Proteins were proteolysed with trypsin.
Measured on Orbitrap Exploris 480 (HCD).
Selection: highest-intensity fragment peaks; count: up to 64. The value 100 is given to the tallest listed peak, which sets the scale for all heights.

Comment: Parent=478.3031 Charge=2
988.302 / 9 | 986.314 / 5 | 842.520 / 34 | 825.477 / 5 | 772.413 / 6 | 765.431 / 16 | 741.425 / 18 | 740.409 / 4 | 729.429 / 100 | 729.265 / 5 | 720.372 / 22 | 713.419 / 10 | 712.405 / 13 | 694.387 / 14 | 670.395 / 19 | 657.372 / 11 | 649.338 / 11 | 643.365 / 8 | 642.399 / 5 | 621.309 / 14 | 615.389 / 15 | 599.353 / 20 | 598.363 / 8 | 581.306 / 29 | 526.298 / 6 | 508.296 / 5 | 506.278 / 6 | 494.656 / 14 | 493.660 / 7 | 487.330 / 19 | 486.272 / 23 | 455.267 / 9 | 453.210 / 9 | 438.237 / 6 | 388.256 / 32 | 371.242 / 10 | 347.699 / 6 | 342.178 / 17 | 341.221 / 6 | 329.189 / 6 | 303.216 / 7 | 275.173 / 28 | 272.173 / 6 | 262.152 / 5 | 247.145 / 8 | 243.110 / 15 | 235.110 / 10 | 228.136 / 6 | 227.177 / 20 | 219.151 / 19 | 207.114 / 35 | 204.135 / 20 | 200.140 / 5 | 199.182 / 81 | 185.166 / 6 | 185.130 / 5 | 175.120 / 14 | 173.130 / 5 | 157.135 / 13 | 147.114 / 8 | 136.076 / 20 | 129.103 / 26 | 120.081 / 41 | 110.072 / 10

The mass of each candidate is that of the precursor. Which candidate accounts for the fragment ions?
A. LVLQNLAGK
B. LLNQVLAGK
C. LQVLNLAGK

Which one? B, LLNQVLAGK. Series b and y, matched ions: 5 for A, 10 for B and 7 for C.

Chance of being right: 0.99
Annotated peaks:
* 129.10 = y1-H2O
* 147.11 = y1
* 199.18 = a2
* 204.14 = y2
* 227.18 = b2
* 275.17 = y3
* 341.22 = b3
* 342.18 = int. NQV
* 388.26 = y4
* 455.27 = int. LNQV
* 487.33 = y5
* 598.36 = y6-NH3
* 615.39 = y6
* 712.41 = y7-NH3
* 729.43 = y7
* 825.48 = y8-NH3
* 842.52 = y8
Another precursor seems to contribute: RSLELAAIYDRK [z=3] - y2 303.22, b4 486.27, y4 581.31, b5 599.35, b6 670.40, y6 765.43